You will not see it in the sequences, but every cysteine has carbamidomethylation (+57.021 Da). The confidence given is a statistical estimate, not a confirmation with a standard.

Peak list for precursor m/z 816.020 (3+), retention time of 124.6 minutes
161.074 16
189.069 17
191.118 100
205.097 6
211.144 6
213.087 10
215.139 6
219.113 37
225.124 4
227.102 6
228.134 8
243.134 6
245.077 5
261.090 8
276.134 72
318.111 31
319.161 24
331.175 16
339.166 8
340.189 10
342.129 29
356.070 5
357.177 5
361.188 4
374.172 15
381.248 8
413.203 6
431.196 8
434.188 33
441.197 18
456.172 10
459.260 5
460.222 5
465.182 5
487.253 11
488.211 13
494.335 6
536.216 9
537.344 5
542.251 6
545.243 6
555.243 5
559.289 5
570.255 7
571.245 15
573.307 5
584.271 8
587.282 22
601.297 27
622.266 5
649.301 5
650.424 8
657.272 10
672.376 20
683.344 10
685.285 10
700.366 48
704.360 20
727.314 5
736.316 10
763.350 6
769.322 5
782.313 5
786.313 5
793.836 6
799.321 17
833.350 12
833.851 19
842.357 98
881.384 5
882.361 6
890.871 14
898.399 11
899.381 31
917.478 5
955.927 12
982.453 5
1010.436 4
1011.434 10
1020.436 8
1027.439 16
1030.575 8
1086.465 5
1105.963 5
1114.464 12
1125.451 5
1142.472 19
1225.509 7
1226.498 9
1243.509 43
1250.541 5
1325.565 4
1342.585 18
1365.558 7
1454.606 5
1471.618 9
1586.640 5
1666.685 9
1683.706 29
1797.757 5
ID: AFGMELNPDEVTDEVNNHN[Deamidated]GDK
Match probability: 0.99
Elemental formula: C101H152N28O41S; Theoretical neutral mass: 2445.0390 Da; Explained intensity: 74%; Backbone bonds with an ion: 18 of 21; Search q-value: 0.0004; Organism: Aquifex aeolicus; Observed mass: 2445.038 Da
Assignments: a2 191.12, y15++ 842.36, b3 276.13, y11 1243.51, b2 219.11, y4 434.19, y16++ 899.38, int. GME 318.11, y15 1683.71, int. PDE 342.13, y3 319.16, y15-NH3++ 833.85, y10 1142.47, y12 1342.59, y8-NH3++ 441.20, int. GM 189.07, y7 799.32, y9 1027.44, int. GM-CO 161.07, y5 571.25, int. MEL 374.17, y16-NH3++ 890.87, y20++ 1114.46, y17++ 955.93, y15-H2O++ 833.35, y8 898.40, int. NPDE 456.17, y13++ 736.32, int. PDEVTD 657.27, int. PD 213.09, y18-H2O++ 1011.43, y6 685.29, y15-NH3 1666.69, b5 536.22, y13 1471.62, y11-NH3 1226.50, int. ME 261.09, int. LN 228.13, int. GMEL 431.20, y18++ 1020.44, int. ELN-H2O 339.17, y11-H2O 1225.51, int. FG 205.10, int. EL 243.13, y14++ 793.84, int. EL-CO 215.14, b7 763.35, y7-NH3 782.31, int. ELN 357.18, b6 649.30, int. FGME 465.18, y20-NH3++ 1105.96, y11++ 622.27, y14 1586.64, int. DE 245.08, y13-H2O++ 727.31, y8-NH3 881.38, b10-H2O 1086.47, y16 1797.76, y13-NH3 1454.61, y10-NH3 1125.45, y12-NH3 1325.57, int. EL-H2O 225.12

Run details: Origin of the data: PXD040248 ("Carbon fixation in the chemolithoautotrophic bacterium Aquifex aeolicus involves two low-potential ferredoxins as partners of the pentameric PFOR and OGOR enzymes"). The sample was sourced from Aquifex aeolicus. Conditions of this sample: strain: VF5; material: cells; medium: SME mineral medium with thiosulfate under H2/CO2; time: late exponential phase; extract: total protein extract (5% SDS), S-Trap digestion. The peptides result from digestion with trypsin. The fragmentation method was HCD, and the measurements were made on Q Exactive.